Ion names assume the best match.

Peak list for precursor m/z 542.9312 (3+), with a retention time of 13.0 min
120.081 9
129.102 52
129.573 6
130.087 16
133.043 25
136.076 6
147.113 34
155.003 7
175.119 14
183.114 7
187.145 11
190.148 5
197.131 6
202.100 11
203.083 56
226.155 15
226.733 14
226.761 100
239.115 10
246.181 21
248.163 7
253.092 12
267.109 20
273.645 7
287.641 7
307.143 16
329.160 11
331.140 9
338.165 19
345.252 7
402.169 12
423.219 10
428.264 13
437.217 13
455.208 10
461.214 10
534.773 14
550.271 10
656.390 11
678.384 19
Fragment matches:
mz,ion
147.113,y1 +K
246.181,y2 +V
267.109,b2 +HE
437.217,b4 +LG
287.641,b5^2+ +H
338.165,b6^2+ +T
423.219,b8^2+ +LG
129.102,y1-18
130.087,y1-17
329.160,b6-18^2+
239.115,a2
455.208,internal LGM(ox)H
Leading candidate: HELGHTLGM(ox)HHDVK
Estimated confidence: 98%
Alternative assignments: none
Mods: oxidation on M9
Calculated monoisotopic mass: 1625.7733 Da
Protein: Snake venom metalloproteinase (A0A1L8D646)
Residues: 336-349
Observed mass: 1625.772 Da
Residues the ladder does not order: H1-E2, L3-G4, L7-G8, M9-D12

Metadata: Sample conditions: material: venom (pooled per species); extract: in-solution tryptic digest (FASP); setting: wild-caught, Amazon rainforest. The digestion used trypsin. Mass spectrometer used: Orbitrap Exploris 480.